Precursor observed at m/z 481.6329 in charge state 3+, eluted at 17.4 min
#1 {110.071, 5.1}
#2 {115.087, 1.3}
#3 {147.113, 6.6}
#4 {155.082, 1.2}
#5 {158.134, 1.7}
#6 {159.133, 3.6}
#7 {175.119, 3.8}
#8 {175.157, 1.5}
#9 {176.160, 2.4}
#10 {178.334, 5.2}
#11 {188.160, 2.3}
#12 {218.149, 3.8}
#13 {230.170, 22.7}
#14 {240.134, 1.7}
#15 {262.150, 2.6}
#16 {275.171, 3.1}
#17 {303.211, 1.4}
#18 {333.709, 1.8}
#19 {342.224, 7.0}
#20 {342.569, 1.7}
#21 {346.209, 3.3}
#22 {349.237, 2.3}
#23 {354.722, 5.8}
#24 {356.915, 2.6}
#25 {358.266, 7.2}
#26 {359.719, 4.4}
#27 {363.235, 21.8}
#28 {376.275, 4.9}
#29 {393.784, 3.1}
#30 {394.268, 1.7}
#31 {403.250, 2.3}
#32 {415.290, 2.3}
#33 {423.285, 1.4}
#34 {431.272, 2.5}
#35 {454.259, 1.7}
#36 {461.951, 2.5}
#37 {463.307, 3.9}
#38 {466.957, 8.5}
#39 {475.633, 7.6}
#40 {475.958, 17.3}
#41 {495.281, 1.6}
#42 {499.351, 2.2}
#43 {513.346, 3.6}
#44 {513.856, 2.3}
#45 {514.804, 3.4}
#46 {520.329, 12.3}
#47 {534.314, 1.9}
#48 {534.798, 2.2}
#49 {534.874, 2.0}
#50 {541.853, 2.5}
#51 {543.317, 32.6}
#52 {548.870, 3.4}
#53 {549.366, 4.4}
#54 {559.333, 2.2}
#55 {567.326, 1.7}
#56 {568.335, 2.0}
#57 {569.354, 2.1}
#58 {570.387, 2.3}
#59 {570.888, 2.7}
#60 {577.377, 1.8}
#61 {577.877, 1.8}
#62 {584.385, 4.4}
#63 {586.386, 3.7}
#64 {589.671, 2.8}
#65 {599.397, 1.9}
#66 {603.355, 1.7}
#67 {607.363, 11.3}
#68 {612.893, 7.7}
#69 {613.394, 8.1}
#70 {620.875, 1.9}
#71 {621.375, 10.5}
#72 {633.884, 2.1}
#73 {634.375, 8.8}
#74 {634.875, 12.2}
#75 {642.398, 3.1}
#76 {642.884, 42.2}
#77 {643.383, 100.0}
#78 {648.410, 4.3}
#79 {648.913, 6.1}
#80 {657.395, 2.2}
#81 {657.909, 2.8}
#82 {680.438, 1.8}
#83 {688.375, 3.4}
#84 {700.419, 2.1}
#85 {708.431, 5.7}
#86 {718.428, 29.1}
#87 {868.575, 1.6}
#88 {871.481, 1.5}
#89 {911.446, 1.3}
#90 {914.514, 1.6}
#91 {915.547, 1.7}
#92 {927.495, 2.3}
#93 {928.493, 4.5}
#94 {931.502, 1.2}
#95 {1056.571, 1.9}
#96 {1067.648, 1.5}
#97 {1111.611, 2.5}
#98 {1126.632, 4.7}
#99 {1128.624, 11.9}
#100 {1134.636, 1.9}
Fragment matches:
- y1 +K(+229.16), 376.28
- y2 +S, 463.31
- y3 +G, 520.33
- y4 +T, 621.38
- y5 +P, 718.43
- y5++, 359.72
- y8++ +PGR, 514.80
- y9++ +G, 543.32
- b1 +(+229.16)-K, 358.27
- b2 +G, 415.29
- b4 +PG, 569.35
- b5++ +R, 363.24
- b9++, 534.31
- y5-H2O, 700.42
- y7-NH3, 914.51
- y9-NH3++, 534.80
- b5-NH3, 708.43
- b5-NH3++, 354.72
- b6-NH3++, 403.25
- prec-H2O+++, 475.63
- prec-NH3+++, 475.96
- whole tag, 230.17
Proposed sequence: (+229.16)-KGPGRPTGSK(+229.16) (95%)
Theoretical neutral mass: 1441.8771 Da; Share of listed intensity explained: 34%; Cleavages seen: 8 of 9; Order taken from the database: P3-G4

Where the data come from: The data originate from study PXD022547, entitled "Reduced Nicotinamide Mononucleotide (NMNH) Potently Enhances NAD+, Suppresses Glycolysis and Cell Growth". Species of origin: Homo sapiens. Sample conditions: material: cultured cells. Digestion protease: trypsin. Mass spectrometer Orbitrap Fusion Lumos, fragmentation HCD.